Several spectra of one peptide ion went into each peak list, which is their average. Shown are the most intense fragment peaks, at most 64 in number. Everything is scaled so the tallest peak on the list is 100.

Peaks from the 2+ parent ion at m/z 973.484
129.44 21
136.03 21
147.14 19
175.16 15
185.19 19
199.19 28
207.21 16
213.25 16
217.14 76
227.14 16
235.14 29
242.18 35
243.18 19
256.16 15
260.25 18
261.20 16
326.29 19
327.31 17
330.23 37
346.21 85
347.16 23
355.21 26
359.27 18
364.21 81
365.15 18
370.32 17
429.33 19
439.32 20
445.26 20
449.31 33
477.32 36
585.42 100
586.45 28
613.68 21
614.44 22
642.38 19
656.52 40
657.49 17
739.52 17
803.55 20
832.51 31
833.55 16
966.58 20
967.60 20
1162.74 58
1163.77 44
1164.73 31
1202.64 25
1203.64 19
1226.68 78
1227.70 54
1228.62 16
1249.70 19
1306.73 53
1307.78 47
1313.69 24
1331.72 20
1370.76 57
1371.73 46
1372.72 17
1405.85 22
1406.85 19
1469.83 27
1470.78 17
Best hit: FSEIVGSPYYM(+15.99)APEVLK [secure]
Matched intensity: 53%
Bonds covered: 13 of 16
Fragment ions: 136.03 is imm(Y); 147.14 is y1; 207.21 is a2; 217.14 is b2-18; 235.14 is b2; 242.18 is y2-18; 260.25 is y2; 346.21 is b3-18; 359.27 is y3; 364.21 is b3; 365.15 is b3 iso1; 449.31 is a4; 477.32 is b4; 585.42 is y5; 586.45 is y5 iso1; 656.52 is y6; 657.49 is y6 iso1; 803.55 is y7; 966.58 is y8; 1226.68 is y10; 1227.70 is y10 iso1; 1313.69 is y11; 1370.76 is y12; 1371.73 is y12 iso1; 1469.83 is y13; 1470.78 is y13 iso1

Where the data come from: Derived from Zea mays. Fragmentation technique: HCD. Fragment tolerance: 0.5 m/z.